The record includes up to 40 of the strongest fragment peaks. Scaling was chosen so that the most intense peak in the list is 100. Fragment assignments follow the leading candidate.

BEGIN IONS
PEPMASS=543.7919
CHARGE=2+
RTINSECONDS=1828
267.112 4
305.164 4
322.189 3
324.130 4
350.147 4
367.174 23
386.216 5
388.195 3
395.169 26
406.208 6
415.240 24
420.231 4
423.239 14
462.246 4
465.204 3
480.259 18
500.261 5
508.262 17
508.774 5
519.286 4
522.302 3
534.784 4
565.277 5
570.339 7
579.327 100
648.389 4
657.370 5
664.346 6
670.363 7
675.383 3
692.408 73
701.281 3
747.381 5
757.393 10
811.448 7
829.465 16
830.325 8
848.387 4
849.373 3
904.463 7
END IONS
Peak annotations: 322.19 -> y2 | 423.24 -> y3 | 522.30 -> y4 | 579.33 -> y5 | 692.41 -> y6 | 829.47 -> y7 | 415.24 -> y7^2 | 508.26 -> y9^2 | 395.17 -> b4 | 565.28 -> b6 | 664.35 -> b7 | 305.16 -> y2-17 | 406.21 -> y3-17 | 675.38 -> y6-17 | 811.45 -> y7-18 | 747.38 -> b8-18 | 367.17 -> a4 | 534.78 -> precursor-18^2 | 267.11 -> int(EH) | 324.13 -> int(GEH)
Interpretation: AGEHLGVTFR
Match confidence: near certain
Mods: none; Formula: C48H75N15O14; Precursor error: +6.9 ppm; Share of listed intensity explained: 75%; From protein: MAGUK p55 subfamily member 2 (MPP2, Q14168)

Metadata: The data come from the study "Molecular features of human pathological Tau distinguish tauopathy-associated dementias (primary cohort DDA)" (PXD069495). The sample was prepared from Homo sapiens. Experimental condition: material: cerebral cortex; clinical group: Alzheimer disease; extract: sarkosyl-insoluble fraction. enzyme=trypsin. Run on timsTOF Pro.